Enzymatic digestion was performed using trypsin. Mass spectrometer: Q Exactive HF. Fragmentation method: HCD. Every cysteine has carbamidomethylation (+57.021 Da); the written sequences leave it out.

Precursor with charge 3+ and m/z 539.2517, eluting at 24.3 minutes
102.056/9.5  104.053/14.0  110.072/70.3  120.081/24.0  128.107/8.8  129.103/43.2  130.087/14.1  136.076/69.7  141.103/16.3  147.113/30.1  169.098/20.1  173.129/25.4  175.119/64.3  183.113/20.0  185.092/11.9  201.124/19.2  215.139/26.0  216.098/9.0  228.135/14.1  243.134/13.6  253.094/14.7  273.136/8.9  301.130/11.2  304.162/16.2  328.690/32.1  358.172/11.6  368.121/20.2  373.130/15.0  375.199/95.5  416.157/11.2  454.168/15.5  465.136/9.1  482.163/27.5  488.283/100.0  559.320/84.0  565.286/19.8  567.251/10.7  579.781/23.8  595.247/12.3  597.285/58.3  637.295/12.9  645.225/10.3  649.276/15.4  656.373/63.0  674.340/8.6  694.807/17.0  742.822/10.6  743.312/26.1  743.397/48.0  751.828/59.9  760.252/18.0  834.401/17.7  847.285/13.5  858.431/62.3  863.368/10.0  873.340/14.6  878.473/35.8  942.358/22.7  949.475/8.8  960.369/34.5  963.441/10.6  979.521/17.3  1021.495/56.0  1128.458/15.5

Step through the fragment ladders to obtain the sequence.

Neutral mass 1614.733 Da (precursor m/z 539.2517, 3+).

Start at 19.018 (water plus a proton) and follow the y series from the C-terminus:
y1 175.119: +156.101 = R
y2 304.162: +129.043 = E
y3 375.199: +71.037 = A
y4 488.283: +113.084 = L/I
y5 559.320: +71.037 = A
y6 656.373: +97.053 = P
y8 858.431: +202.058 = a gap consistent with A + M, or D + S
y9 1021.495: +163.064 = Y
Difference between MH+ and the last y ion: 594.25 = an unassigned stretch

Reading the b ions from the N-terminus, with a proton (1.007) as the start:
b2 228.135: +227.128 = a gap consistent with A + R, or L/I + N, or Q + V
b ion 595.247: +367.112 = an unassigned stretch
b ion 873.340: +278.093 = a gap consistent with D + Y, or F + M, or M + M(+15.99)
b ion 960.369: +87.029 = S
b ion 1128.458: +168.089 = a gap consistent with A + P

Across the two ladders, b 873.340 to the complement of y 858.431: 115.02 = D

These singly charged ions give only part of the sequence: [227.128][367.112]YDSPALAER. Each L may be isoleucine.

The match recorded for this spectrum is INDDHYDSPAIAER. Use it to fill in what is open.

227.128: IN, 227.127 by calculation
367.112: DDH, 367.113 by calculation
Calculated mass 1614.727 Da; observed 1614.733 Da.

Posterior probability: 0.99
Marked peaks:
  102.056 imm. E
  110.072 imm. H
  136.076 imm. Y
  141.103 int(PA-CO)
  169.098 int(PA)
  175.119 y1
  185.092 int(SP)
  228.135 b2
  253.094 int(DH)
  273.136 int(HY-CO)
  301.130 int(HY)
  304.162 y2
  328.690 y6^2
  358.172 y3-NH3
  368.121 int(DDH)
  375.199 y3
  416.157 int(DHY)
  482.163 int(NDDH)
  488.283 y4
  559.320 y5
  567.251 a5
  579.781 y10^2
  595.247 b5
  637.295 y11^2
  656.373 y6
  694.807 y12^2
  742.822 y13-H2O^2
  743.312 y13-NH3^2
  751.828 y13^2
  858.431 y8
  873.340 b7
  942.358 b8-H2O
  960.369 b8
  1021.495 y9
  1128.458 b10